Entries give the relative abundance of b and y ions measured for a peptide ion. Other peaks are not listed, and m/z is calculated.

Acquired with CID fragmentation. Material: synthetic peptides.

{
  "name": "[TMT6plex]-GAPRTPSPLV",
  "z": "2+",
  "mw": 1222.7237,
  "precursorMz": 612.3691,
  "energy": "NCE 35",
  "masses": [231.170,287.192,328.223,356.719,358.229,415.255,448.761,497.288,512.308,553.830,712.430,866.509,896.515,937.547,1106.652],
  "heights": [8.3,25.0,45.8,16.7,50.0,4.2,45.8,33.3,16.7,100.0,12.5,66.7,29.2,12.5,4.2],
  "label": ["y(2)","b(1)","y(3)","b(5)^2","b(2)","y(4)","b(7)^2","b(8)^2","y(5)","b(9)^2","b(5)","y(8)","b(7)","y(9)","b(9)"]
}

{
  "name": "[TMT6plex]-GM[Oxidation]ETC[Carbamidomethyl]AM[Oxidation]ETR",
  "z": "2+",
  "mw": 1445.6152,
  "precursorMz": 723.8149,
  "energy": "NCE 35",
  "masses": [276.167,287.192,405.209,434.227,552.245,563.270,623.282,664.317,783.312,824.348,884.360,895.385,1013.403,1042.421,1171.463,1272.511],
  "heights": [52.5,10.2,16.9,13.6,27.1,67.8,16.9,49.1,13.6,23.7,78.0,40.7,15.3,30.5,100.0,37.3],
  "label": ["y(2)","b(1)","y(3)","b(2)","y(4)","b(3)","y(5)","b(4)","y(6)","b(5)","y(7)","b(6)","y(8)","b(7)","b(8)","b(9)"]
}

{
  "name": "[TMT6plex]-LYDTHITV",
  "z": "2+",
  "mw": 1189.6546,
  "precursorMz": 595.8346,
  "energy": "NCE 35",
  "masses": [219.134,332.218,430.229,469.277,486.771,506.318,537.295,570.325,621.345,722.392,859.451,972.535],
  "heights": [3.0,2.0,100.0,1.0,98.0,1.0,71.0,26.0,45.0,9.0,23.0,6.0],
  "label": ["y(2)","y(3)","b(5)^2","y(4)","b(6)^2","b(2)","b(7)^2","y(5)","b(3)","b(4)","b(5)","b(6)"]
}

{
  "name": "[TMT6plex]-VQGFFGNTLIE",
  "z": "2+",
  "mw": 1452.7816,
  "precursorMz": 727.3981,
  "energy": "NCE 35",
  "masses": [261.145,457.297,646.341,661.387,793.409,808.456,979.520,1080.568,1125.557,1193.652],
  "heights": [30.0,5.0,25.0,30.0,20.0,20.0,15.0,20.0,5.0,100.0],
  "label": ["y(2)","b(2)","y(6)","b(4)","y(7)","b(5)","b(7)","b(8)","y(10)","b(9)"]
}

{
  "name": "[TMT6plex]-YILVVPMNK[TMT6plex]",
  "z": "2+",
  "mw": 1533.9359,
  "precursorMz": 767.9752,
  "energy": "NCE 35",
  "masses": [376.276,393.234,490.319,506.318,619.402,621.359,718.412,817.480,916.549,1029.633,1142.717],
  "heights": [3.0,11.0,3.0,15.0,25.0,2.0,100.0,59.0,13.0,14.0,7.0],
  "label": ["y(1)","b(1)","y(2)","b(2)","b(3)","y(3)","y(4)","y(5)","y(6)","y(7)","y(8)"]
}

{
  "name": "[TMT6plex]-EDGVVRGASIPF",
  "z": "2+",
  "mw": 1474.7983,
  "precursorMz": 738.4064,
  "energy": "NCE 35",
  "masses": [263.139,359.213,376.223,443.253,463.255,471.764,473.279,474.240,507.283,531.261,534.292,550.799,559.304,591.314,607.341,630.330,655.867,729.398,747.415,846.483,885.499,945.552,1002.573,1013.558,1100.590,1117.600,1213.674],
  "heights": [37.5,14.6,3.1,13.5,8.3,3.1,2.1,86.5,9.4,6.2,2.1,89.6,3.1,5.2,100.0,14.6,36.5,34.4,5.2,6.2,6.2,3.1,80.2,3.1,12.5,13.5,46.9],
  "label": ["y(2)","b(1)","y(3)","b(6)^2","y(4)","b(7)^2","y(9)^2","b(2)","b(8)^2","b(3)","y(5)","b(9)^2","y(11)^2","y(6)","b(10)^2","b(4)","b(11)^2","b(5)","y(7)","y(8)","b(6)","y(9)","y(10)","b(8)","b(9)","y(11)","b(10)"]
}

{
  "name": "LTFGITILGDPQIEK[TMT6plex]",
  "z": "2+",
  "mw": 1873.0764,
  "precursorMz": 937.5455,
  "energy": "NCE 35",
  "masses": [376.276,419.229,505.318,532.313,564.827,618.402,621.369,633.361,671.893,728.435,746.461,756.945,830.480,843.514,859.529,916.550,958.541,1015.562,1031.577,1128.646,1241.730,1256.688,1342.778,1369.773,1498.815],
  "heights": [16.0,1.0,8.0,6.0,1.0,4.0,1.0,5.0,4.0,36.0,16.0,3.0,13.0,67.0,21.0,11.0,29.0,100.0,26.0,62.0,10.0,2.0,18.0,5.0,11.0],
  "label": ["y(1)","b(4)","y(2)","b(5)","y(8)^2","y(3)","y(9)^2","b(6)","y(10)^2","y(11)^2","y(4)","y(12)^2","y(13)^2","y(5)","b(8)","b(9)","y(6)","y(7)","b(10)","y(8)","y(9)","b(12)","y(10)","b(13)","b(14)"]
}

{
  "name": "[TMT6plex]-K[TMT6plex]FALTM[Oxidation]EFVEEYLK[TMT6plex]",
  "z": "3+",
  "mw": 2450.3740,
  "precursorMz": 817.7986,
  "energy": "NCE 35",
  "masses": [367.752,376.276,403.270,459.812,489.360,510.336,583.854,587.428,648.375,652.423,716.865,721.910,734.497,767.389,771.444,781.466,805.534,835.965,900.486,910.508,918.618,982.018,1009.577,1019.665,1038.560,1156.645,1285.688,1295.743,1442.812],
  "heights": [2.0,52.0,10.0,10.0,48.0,14.0,8.0,4.0,46.0,56.0,4.0,98.0,4.0,6.0,94.0,52.0,10.0,52.0,100.0,76.0,8.0,58.0,38.0,6.0,36.0,12.0,4.0,2.0,2.0],
  "label": ["b(2)^2","y(1)","b(3)^2","b(4)^2","y(2)","b(5)^2","b(6)^2","b(1)","b(7)^2","y(3)","y(9)^2","b(8)^2","b(2)","y(10)^2","b(9)^2","y(4)","b(3)","b(10)^2","b(11)^2","y(5)","b(4)","b(12)^2","y(6)","b(5)","b(13)^2","y(7)","y(8)","b(7)","b(8)"]
}

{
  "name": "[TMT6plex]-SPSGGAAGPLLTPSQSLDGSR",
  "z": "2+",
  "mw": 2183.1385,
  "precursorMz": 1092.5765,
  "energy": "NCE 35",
  "masses": [317.202,319.172,434.199,501.287,547.283,558.308,615.330,634.315,637.341,686.367,714.378,757.404,762.374,813.926,814.426,842.437,849.406,885.953,911.478,934.479,946.459,1024.562,1047.506,1137.646,1160.591,1238.694,1273.675,1335.747,1370.727,1422.779,1427.749,1498.786,1550.838,1569.823,1626.845,1637.870,1683.866,1750.954,1770.898,1865.981,1867.951],
  "heights": [6.0,24.0,4.0,4.0,2.0,6.0,15.0,8.0,1.0,28.0,1.0,40.0,4.0,3.0,35.0,1.0,5.0,3.0,5.0,34.0,100.0,29.0,59.0,50.0,20.0,65.0,4.0,1.0,36.0,5.0,55.0,28.0,8.0,6.0,7.0,3.0,8.0,3.0,3.0,78.0,45.0],
  "label": ["b(1)","y(3)","y(4)","b(3)","y(5)","b(4)","b(5)","y(6)","y(12)^2","b(6)","y(14)^2","b(7)","y(7)","y(17)^2","b(8)","y(18)^2","y(8)","y(19)^2","b(9)","y(20)^2","y(9)","b(10)","y(10)","b(11)","y(11)","b(12)","y(12)","b(13)","y(13)","b(14)","y(14)","y(15)","b(15)","y(16)","y(17)","b(16)","y(18)","b(17)","y(19)","b(18)","y(20)"]
}

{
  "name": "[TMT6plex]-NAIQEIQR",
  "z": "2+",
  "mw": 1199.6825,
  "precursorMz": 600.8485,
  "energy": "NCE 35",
  "masses": [175.119,303.178,344.213,393.727,415.250,416.262,528.334,545.304,656.393,673.363,785.435,786.447,857.484,898.520,1026.578],
  "heights": [7.0,5.0,26.0,7.0,29.0,65.0,41.0,8.0,36.0,19.0,100.0,47.0,33.0,40.0,37.0],
  "label": ["y(1)","y(2)","b(1)","y(6)^2","b(2)","y(3)","b(3)","y(4)","b(4)","y(5)","b(5)","y(6)","y(7)","b(6)","b(7)"]
}

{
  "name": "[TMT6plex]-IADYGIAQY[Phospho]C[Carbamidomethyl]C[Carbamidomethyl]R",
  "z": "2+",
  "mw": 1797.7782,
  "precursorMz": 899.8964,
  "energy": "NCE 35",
  "masses": [335.150,343.254,414.291,495.180,529.318,692.382,693.254,728.773,738.210,749.403,862.487,866.268,933.524,937.306,1050.390,1061.583,1107.411,1270.474,1304.613,1385.501,1456.539,1464.643,1624.674],
  "heights": [1.0,18.0,12.0,3.0,100.0,14.0,5.0,10.0,10.0,22.0,38.0,8.0,18.0,35.0,9.0,12.0,23.0,100.0,5.0,13.0,20.0,3.0,5.0],
  "label": ["y(2)","b(1)","b(2)","y(3)","b(3)","b(4)","y(10)^2","y(11)^2","y(4)","b(5)","b(6)","y(5)","b(7)","y(6)","y(7)","b(8)","y(8)","y(9)","b(9)","y(10)","y(11)","b(10)","b(11)"]
}

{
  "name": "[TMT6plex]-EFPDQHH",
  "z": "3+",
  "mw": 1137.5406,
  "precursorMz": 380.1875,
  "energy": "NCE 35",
  "masses": [156.077,211.101,293.136,317.141,359.213,390.675,421.194,492.243,506.281,536.221,633.274,718.361,846.419],
  "heights": [20.0,15.0,3.0,52.0,36.0,10.0,13.0,11.0,100.0,30.0,11.0,24.0,4.0],
  "label": ["y(1)","y(3)^2","y(2)","y(5)^2","b(1)","y(6)^2","y(3)","b(6)^2","b(2)","y(4)","y(5)","b(4)","b(5)"]
}